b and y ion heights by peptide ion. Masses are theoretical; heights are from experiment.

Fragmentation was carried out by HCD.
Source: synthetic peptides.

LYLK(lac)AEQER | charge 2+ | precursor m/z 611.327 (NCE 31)
175.119(61)(y1) 277.155(49)(b2) 304.162(8)(y2)
331.200(2)(b5++) 390.239(9)(b3) 416.712(1)(y6++)
432.220(8)(y3) 473.254(39)(y7++) 524.271(5)(b8++)
554.785(100)(y8++) 561.263(21)(y4) 590.355(5)(b4)
632.300(69)(y5) 661.392(1)(b5) 832.416(56)(y6)
945.500(76)(y7) 1108.563(3)(y8)

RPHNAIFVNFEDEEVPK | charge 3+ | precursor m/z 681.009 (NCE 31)
147.113(100)(y1) 244.166(90)(y2) 253.135(31)(b4++)
254.161(33)(b2) 288.654(25)(b5++) 343.234(3)(y3)
345.196(37)(b6++) 391.220(1)(b3) 418.730(49)(b7++)
423.198(3)(y7++) 468.264(10)(b8++) 496.732(8)(y8++)
505.263(11)(b4) 525.286(18)(b9++) 576.300(31)(b5)
689.384(58)(b6) 716.346(7)(y6) 733.364(2)(y12++)
768.883(4)(y13++) 785.376(9)(b13++) 836.453(42)(b7)
845.389(18)(y7) 894.434(10)(y15++) 899.431(2)(b15++)
935.521(16)(b8) 992.457(15)(y8) 1049.564(28)(b9)
1106.500(16)(y9) 1205.568(7)(y10) 1352.637(5)(y11)
1440.702(3)(b12)

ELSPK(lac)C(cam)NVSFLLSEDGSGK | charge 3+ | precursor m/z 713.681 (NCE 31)
147.113(45)(y1) 204.134(22)(y2) 243.134(54)(b2)
291.166(8)(y3) 330.166(27)(b3) 348.188(47)(y4)
394.186(6)(b6++) 396.690(6)(y8++) 463.215(47)(y5)
500.742(10)(b8++) 592.257(28)(y6) 617.792(2)(b10++)
627.335(21)(b5) 676.838(6)(y13++) 679.289(100)(y7)
792.373(74)(y8) 838.914(29)(b14++) 905.457(69)(y9)
948.954(2)(y17++) 1052.526(19)(y10) 1087.509(2)(b9)
1139.558(19)(y11) 1238.626(3)(y12) 1347.661(1)(b11)

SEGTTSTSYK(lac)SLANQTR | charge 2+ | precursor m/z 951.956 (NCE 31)
175.119(27)(y1) 217.082(42)(b2) 274.103(22)(b3)
276.167(28)(y2) 375.151(14)(b4) 404.225(15)(y3)
476.199(13)(b5) 518.268(55)(y4) 563.231(7)(b6)
576.804(1)(y9++) 589.305(55)(y5) 601.265(4)(b11++)
664.278(2)(b7) 702.389(28)(y6) 714.360(1)(y12++)
750.347(3)(b14++) 789.421(100)(y7) 914.374(2)(b9)
989.537(67)(y8) 1152.601(49)(y9) 1201.522(1)(b11)
1239.633(65)(y10) 1314.606(3)(b12) 1340.680(45)(y11)
1427.713(46)(y12) 1528.760(26)(y13) 1629.808(5)(y14)
1686.829(4)(y15) 1728.792(2)(b16)

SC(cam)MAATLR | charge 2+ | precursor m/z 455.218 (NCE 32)
175.119(14)(y1) 248.070(57)(b2) 288.203(3)(y2)
331.686(1)(y6++) 379.110(7)(b3) 389.251(14)(y3)
411.702(4)(y7++) 450.148(1)(b4) 460.288(24)(y4)
521.185(1)(b5) 531.325(66)(y5) 622.232(1)(b6)
662.365(100)(y6) 735.316(1)(b7) 822.396(2)(y7)

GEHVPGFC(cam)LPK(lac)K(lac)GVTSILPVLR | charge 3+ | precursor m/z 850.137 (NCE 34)
175.119(28)(y1) 187.071(2)(b2) 212.103(2)(b4++)
288.203(4)(y2) 324.130(47)(b3) 387.271(3)(y3)
423.199(35)(b4) 484.324(47)(y4) 597.408(27)(y5)
710.492(16)(y6) 724.341(8)(b7) 776.477(10)(y13++)
797.524(41)(y7) 898.572(90)(y8) 997.640(17)(y9)
1054.662(100)(y10) 1254.778(37)(y11) 1454.894(6)(y12)
1551.947(18)(y13)

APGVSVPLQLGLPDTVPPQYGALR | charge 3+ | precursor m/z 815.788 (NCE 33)
169.097(31)(b2) 175.119(100)(y1) 226.119(23)(b3)
288.203(14)(y2) 325.187(10)(b4) 511.287(23)(b6)
1019.588(8)(b11) 1132.672(7)(b12) 1216.632(7)(y11)
1229.725(22)(b13)

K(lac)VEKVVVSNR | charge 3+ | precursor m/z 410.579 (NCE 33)
175.119(17)(y1) 238.135(1)(y4++) 279.168(8)(b4++)
289.162(5)(y2) 300.192(4)(b2) 376.194(60)(y3)
429.234(17)(b3) 475.262(100)(y4) 528.308(3)(b9++)
557.329(36)(b4) 574.331(38)(y5) 656.398(28)(b5)
673.399(3)(y6) 755.466(5)(b6)

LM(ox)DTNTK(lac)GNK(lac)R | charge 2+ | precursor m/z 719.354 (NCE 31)
175.119(39)(y1) 261.127(23)(b2) 375.235(6)(y2)
376.154(25)(b3) 424.235(10)(y6++) 477.201(17)(b4)
489.278(12)(y3) 546.299(100)(y4) 591.244(4)(b5)
746.416(21)(y5) 847.463(21)(y6) 961.506(20)(y7)
1062.554(8)(y8) 1177.581(26)(y9)

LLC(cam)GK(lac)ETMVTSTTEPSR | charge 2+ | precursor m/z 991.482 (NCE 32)
175.119(100)(y1) 227.175(11)(b2) 359.204(30)(y3)
488.246(5)(y4) 552.775(2)(b9++) 589.294(2)(y5)
690.342(6)(y6) 747.863(5)(b13++) 773.386(1)(b6)
777.374(13)(y7) 878.421(19)(y8) 977.490(15)(y9)
1005.474(53)(b8) 1108.530(11)(y10) 1205.590(2)(b10)
1209.578(14)(y11) 1338.621(10)(y12) 1393.670(3)(b12)
1595.758(8)(y14) 1623.760(1)(b14)

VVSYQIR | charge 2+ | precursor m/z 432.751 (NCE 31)
175.119(24)(y1) 199.144(20)(b2) 286.176(3)(b3)
288.203(15)(y2) 290.166(1)(y4++) 416.262(5)(y3)
449.239(1)(b4) 579.325(9)(y4) 666.357(100)(y5)
765.425(14)(y6)

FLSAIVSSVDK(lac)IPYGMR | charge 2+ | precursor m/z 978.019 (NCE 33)
175.119(70)(y1) 261.160(38)(b2) 348.192(29)(b3)
419.229(29)(b4) 623.297(100)(y5) 936.497(32)(y7)
1051.524(27)(y8) 1150.593(14)(y9) 1237.625(33)(y10)
1324.657(86)(y11) 1423.725(63)(y12)

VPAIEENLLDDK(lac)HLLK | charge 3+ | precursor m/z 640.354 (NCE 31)
147.113(66)(y1) 187.144(11)(y3++) 197.128(44)(b2)
260.197(26)(y2) 268.166(16)(b3) 355.732(10)(y5++)
373.281(14)(y3) 381.250(5)(b4) 413.245(15)(y6++)
470.759(14)(y7++) 510.292(11)(b5) 510.340(29)(y4)
527.301(23)(y8++) 583.843(10)(y9++) 639.335(17)(b6)
640.864(90)(y10++) 705.385(7)(y11++) 710.456(24)(y5)
753.378(42)(b7) 769.907(2)(y12++) 773.891(4)(b13++)
825.483(31)(y6) 826.449(23)(y13++) 861.967(29)(y14++)
866.462(14)(b8) 910.494(17)(y15++) 940.510(100)(y7)
1053.594(44)(y8) 1094.573(2)(b10) 1166.678(6)(y9)
1209.600(1)(b11) 1280.721(6)(y10) 1409.716(1)(b12)
1409.763(10)(y11) 1538.806(2)(y12) 1651.890(3)(y13)